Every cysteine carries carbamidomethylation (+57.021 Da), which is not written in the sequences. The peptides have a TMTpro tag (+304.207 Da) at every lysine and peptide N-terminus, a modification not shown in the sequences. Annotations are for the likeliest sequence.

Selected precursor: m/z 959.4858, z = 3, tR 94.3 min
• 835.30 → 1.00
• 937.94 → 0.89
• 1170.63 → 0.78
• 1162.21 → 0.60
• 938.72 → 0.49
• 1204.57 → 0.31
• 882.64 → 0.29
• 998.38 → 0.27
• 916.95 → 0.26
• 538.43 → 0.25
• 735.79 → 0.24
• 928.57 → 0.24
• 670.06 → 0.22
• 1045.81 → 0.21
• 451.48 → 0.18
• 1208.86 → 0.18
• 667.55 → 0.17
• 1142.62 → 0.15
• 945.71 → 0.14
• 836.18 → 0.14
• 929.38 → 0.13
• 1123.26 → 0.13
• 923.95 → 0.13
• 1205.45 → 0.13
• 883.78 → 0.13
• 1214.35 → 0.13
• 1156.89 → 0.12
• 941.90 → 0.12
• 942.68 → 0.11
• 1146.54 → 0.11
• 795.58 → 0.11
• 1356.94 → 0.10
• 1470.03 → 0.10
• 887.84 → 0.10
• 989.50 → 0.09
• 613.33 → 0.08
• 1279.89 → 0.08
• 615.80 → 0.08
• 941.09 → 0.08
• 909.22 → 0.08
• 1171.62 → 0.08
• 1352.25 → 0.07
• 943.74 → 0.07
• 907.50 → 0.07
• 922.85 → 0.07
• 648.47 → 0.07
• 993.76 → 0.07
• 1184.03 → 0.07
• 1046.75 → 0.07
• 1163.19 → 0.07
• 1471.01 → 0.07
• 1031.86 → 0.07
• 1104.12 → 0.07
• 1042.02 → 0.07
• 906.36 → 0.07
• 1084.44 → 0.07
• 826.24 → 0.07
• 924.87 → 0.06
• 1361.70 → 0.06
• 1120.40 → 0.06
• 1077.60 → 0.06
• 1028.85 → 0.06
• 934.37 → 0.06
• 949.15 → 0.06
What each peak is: 451.48 (y1); 538.43 (y2); 667.55 (y3); 670.06 (b10-H2O(2+)); 735.79 (b11(2+)); 795.58 (y4); 826.24 (b13-H2O(2+)); 835.30 (b13(2+)); 882.64 (y5); 883.78 (y5 13C); 916.95 (b14(2+)); 993.76 (b7); 998.38 (b15(2+)); 1045.81 (y6); 1046.75 (y6 13C); 1204.57 (b19-H2O(2+)); 1208.86 (y7); 1279.89 (y8); 1356.94 (b10); 1470.03 (b11); 1471.01 (b11 13C)
Proposed peptide: TEAGSQDYSLLQAYYSQESK
Match probability: 99%
Mods: only the fixed ones
Elemental formula: C114[13C]14H196N26[15N]4O44
Calculated mass: 2875.4373 Da
Protein's organism: Homo sapiens
Residues the ladder does not order: T1-D7, Y8-L10

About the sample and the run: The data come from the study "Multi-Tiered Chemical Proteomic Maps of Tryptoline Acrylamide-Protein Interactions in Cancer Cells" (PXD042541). The origin of the sample is Homo sapiens. Sample conditions: strain: Ramos; material: cells. Enzyme used for proteolysis: trypsin. Fragmentation used: CID. Fragment tolerance: 0.5 m/z.